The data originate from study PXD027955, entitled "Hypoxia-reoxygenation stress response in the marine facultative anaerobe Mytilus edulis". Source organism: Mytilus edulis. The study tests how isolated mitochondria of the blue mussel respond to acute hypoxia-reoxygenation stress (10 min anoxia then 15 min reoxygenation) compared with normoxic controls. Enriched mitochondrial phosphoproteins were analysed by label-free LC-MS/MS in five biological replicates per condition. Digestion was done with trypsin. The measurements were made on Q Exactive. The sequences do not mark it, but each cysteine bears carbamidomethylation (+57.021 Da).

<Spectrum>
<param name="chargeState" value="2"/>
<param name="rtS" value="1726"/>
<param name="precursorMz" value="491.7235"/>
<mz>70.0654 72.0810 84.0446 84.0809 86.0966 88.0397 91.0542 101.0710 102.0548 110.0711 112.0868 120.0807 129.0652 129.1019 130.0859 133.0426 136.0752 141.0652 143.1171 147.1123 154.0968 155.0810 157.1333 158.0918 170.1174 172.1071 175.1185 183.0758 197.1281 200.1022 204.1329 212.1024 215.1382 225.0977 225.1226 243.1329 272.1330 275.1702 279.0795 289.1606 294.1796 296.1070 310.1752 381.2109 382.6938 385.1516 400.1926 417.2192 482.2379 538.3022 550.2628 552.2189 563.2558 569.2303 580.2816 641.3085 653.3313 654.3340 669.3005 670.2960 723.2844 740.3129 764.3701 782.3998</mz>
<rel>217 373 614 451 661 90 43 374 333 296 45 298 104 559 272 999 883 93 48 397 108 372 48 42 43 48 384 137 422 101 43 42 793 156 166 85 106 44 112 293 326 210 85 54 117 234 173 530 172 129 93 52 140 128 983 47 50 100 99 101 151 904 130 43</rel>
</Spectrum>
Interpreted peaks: 175.1185 = y1 +R | 289.1606 = y2 +N | 417.2192 = y3 +Q | 580.2816 = y4 +Y | 740.3129 = y5 +C | 243.1329 = b2 +EL | 158.0918 = y1-NH3 | 272.1330 = y2-NH3 | 400.1926 = y3-NH3 | 563.2558 = y4-NH3 | 723.2844 = y5-NH3 | 225.1226 = b2-H2O | 385.1516 = b3-H2O | 102.0548 = a1 | 215.1382 = a2 | 84.0446 = Imm-E-H2O | 86.0966 = Imm-L/I | 101.0710 = Imm-Q | 112.0868 = Imm-R-NH3 | 133.0426 = Imm-C(cam) | 136.0752 = Imm-Y
Likeliest peptide: ELCYQNR (0.99)
Elemental formula: C40H63N13O14S | Calculated monoisotopic mass: 981.4338 Da | Cleavages seen: 5 of 6 | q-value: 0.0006 | Measured neutral mass: 981.432 Da